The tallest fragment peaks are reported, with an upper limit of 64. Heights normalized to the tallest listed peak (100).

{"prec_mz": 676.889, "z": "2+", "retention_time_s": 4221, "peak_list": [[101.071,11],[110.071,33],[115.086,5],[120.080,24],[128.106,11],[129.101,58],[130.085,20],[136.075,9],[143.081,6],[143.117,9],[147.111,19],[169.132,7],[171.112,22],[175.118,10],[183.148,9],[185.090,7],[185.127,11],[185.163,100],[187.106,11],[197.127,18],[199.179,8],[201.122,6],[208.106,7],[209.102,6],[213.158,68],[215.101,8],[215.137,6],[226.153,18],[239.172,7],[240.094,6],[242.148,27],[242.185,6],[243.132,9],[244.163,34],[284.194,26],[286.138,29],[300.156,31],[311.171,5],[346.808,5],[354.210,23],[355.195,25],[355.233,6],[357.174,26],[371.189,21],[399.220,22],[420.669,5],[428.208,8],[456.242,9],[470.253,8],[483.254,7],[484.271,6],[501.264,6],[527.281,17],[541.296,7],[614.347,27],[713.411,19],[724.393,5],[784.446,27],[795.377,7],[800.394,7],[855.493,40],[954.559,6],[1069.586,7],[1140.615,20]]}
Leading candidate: VLADVAAVLEQPK
Certainty: 0.99
Mods: none; Elemental formula: C61H105N15O19; Theoretical neutral mass: 1351.7711 Da; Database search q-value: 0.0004; Protein: Dihydrolipoamide acetyltransferase component of pyruvate dehydrogenase complex (bkdC1, Q9XA62); Species: Streptomyces coelicolor; Order not fixed by the main ion series: V1-L2, E10-Q11
Identified fragments: a2 (185.163) | b2 (213.158) | y1-H2O (129.101) | y8 (855.493) | y2 (244.163) | int(ADV) (286.138) | y7 (784.446) | y5 (614.347) | int(VAA) (242.148) | int(ADVA) (357.174) | b3 (284.194) | y3-NH3 (355.195) | y3-H2O (354.210) | int(VA) (171.112) | b4 (399.220) | int(LEQ) (371.189) | y11 (1140.615) | y1-NH3 (130.085) | y1 (147.111) | y6 (713.411) | y2-H2O (226.153) | int(DV-CO) (187.106) | Imm-Q (101.071) | int(LA) (185.127) | int(VA-CO) (143.117) | int(LE) (243.132) | int(DV) (215.101) | int(VLEQ) (470.253) | y4-H2O (483.254) | y10 (1069.586) | y9 (954.559) | y4 (501.264) | int(LE-CO) (215.137) | int(AAVL) (355.233) | int(AA) (143.081) | int(AA-CO) (115.086)

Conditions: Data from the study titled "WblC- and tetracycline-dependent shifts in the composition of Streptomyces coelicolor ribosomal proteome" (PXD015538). Biological source: Streptomyces coelicolor A3(2). Experimental condition: strain: A3(2); material: 70S ribosome fraction; genotype: wblC deletion mutant; treatment: tetracycline; dose: 0.25 µg/ml; time: 2 h. Proteins were proteolysed with trypsin. Mass spectrometer: Q Exactive. Fragmentation method: HCD.